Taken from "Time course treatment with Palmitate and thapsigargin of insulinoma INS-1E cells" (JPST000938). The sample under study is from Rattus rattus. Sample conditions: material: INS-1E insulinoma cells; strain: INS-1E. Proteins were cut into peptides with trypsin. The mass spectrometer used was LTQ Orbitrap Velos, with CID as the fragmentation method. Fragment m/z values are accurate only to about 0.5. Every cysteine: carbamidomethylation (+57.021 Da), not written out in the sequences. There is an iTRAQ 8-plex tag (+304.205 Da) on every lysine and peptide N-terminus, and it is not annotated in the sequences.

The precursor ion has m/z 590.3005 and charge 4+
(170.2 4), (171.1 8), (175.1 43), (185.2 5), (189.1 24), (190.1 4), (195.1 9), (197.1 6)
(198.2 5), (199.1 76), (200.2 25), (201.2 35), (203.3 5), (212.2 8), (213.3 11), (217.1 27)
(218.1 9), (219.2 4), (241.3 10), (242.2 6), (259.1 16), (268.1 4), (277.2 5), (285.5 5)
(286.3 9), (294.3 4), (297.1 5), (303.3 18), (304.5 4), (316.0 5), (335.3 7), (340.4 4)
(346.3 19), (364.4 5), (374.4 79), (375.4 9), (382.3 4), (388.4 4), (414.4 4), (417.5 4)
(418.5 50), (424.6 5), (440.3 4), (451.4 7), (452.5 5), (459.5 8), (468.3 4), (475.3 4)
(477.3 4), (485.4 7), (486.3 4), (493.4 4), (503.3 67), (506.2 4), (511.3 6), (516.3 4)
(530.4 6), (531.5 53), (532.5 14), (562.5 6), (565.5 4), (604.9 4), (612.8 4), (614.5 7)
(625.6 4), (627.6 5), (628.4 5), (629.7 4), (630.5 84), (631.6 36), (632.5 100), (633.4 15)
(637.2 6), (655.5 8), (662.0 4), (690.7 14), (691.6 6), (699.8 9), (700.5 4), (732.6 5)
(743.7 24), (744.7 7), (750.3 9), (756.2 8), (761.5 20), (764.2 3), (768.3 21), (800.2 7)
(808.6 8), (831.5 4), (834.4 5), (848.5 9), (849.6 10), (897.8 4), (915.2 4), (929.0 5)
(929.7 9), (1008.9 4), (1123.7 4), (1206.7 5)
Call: LIVISM[Oxidation]M[Oxidation]ESGLSEEEAQR (almost certain, 99%)
Modifications: oxidation on M6 and oxidation on M7 | Formula: C91[13C]7H168N25[15N]O36S2 | Calculated mass: 2357.1761 Da | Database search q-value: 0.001
Matched peaks: 175.1 -> y1, 286.3 -> y2-NH3, 303.3 -> y2, 374.4 -> y3, 375.4 -> y3 M+1, 418.5 -> b1, 485.4 -> y4-H2O, 503.3 -> y4, 531.5 -> b2, 532.5 -> b2 M+1, 630.5 -> b3, 631.6 -> b3 M+1, 632.5 -> y5, 633.4 -> y5 M+1, 690.7 -> b10-H2O++, 699.8 -> b10++, 743.7 -> b4, 744.7 -> b4 M+1, 761.5 -> y6, 808.6 -> y14++, 831.5 -> y7-NH3, 848.5 -> y7